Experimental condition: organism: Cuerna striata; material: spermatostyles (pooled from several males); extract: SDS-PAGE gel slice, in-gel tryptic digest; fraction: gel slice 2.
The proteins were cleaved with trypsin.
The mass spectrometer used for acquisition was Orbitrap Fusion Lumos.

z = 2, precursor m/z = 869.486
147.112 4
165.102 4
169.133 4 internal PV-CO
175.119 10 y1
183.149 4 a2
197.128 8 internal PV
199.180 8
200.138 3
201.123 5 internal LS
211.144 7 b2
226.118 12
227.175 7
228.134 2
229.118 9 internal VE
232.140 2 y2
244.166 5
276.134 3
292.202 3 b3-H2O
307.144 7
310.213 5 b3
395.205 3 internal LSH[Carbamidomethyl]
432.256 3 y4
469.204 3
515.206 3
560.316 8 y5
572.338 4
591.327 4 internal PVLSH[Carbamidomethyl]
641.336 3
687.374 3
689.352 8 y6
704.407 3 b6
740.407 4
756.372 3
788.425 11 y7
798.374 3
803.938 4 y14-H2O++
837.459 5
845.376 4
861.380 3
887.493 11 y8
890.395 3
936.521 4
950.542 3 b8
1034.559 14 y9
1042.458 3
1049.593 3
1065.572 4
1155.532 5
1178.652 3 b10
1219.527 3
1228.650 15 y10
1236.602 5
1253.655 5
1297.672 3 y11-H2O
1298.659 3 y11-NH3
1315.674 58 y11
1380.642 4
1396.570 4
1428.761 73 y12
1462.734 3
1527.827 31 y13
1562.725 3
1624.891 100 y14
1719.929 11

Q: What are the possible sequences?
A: IPVLSH[Carbamidomethyl]FVVEQSLGR, 0.90

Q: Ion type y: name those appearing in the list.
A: y1, y2, y4, y5, y6, y7, y8, y9, y10, y11, y12, y13 and y14.

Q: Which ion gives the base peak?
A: The peak at m/z 1624.891 comes from y14, that is, the last 14 residues (PVLSHFVVEQSLGR), charge 1+.

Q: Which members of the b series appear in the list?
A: b2, b3, b6, b8 and b10.

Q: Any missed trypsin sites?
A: Missed sites: 0.